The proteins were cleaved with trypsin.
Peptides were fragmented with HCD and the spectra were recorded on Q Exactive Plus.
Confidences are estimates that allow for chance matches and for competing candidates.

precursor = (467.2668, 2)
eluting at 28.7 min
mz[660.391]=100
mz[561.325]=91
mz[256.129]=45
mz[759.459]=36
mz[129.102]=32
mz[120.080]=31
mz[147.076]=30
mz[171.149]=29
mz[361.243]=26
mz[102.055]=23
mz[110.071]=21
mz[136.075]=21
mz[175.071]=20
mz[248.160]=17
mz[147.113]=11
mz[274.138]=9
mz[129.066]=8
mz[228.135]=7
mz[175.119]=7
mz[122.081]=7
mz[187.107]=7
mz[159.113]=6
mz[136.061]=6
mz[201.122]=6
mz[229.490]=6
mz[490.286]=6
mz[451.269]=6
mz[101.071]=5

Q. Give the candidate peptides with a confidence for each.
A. SSVVAELTK
Assignment confidence: 0.99
Other possibilities: none found

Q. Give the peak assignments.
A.
- 147.113: y1
- 248.160: y2
- 361.243: y3
- 490.286: y4
- 561.325: y5
- 660.391: y6
- 759.459: y7
- 175.071: b2
- 274.138: b3
- 129.102: y1-H2O
- 256.129: b3-H2O
- 147.076: a2
- 159.113: internal SV-CO
- 187.107: internal SV
- 102.055: imm(E)

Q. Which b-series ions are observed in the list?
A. b2 and b3.

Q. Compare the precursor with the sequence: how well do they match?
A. Theory gives m/z 467.2662; the error is then +1.3 ppm.

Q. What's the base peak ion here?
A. For m/z 660.391, the assignment is y6: the last 6 residues (VAELTK), charge 1+.

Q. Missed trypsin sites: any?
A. It has none.